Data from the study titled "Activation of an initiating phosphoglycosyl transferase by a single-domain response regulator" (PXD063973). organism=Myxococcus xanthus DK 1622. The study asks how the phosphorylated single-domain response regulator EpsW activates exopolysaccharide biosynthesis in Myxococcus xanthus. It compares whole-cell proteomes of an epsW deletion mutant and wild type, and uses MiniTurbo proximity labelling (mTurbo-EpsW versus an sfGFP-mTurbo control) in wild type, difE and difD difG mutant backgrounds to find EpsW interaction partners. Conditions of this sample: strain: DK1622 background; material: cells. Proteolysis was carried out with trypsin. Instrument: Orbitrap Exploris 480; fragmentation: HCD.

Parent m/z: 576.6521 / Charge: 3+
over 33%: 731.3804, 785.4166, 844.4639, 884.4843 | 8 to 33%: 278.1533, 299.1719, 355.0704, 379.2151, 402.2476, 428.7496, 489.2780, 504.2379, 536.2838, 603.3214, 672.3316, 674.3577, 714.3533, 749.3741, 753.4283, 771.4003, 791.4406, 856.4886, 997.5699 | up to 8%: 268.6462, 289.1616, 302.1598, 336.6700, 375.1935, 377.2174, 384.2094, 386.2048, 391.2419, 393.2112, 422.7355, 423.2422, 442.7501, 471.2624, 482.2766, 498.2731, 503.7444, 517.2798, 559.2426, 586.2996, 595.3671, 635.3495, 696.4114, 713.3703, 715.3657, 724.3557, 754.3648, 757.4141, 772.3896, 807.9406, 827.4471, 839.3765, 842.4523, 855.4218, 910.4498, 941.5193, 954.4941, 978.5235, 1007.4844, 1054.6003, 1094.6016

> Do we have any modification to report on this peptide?
No, nothing to report.

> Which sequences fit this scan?
LTGREDLVLGANSINR 0.99

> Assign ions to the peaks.
289.1616  y2
402.2476  y3
489.2780  y4
603.3214  y5
674.3577  y6
731.3804  y7
844.4639  y8
422.7355  y8 2+
757.4141  y14 2+
672.3316  b6
336.6700  b6 2+
785.4166  b7
393.2112  b7 2+
884.4843  b8
442.7501  b8 2+
997.5699  b9
586.2996  y5-NH3
713.3703  y7-H2O
714.3533  y7-NH3
384.2094  b7-H2O 2+
856.4886  a8
386.2048  int ANSI

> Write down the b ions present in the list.
b6, b7, b8 and b9.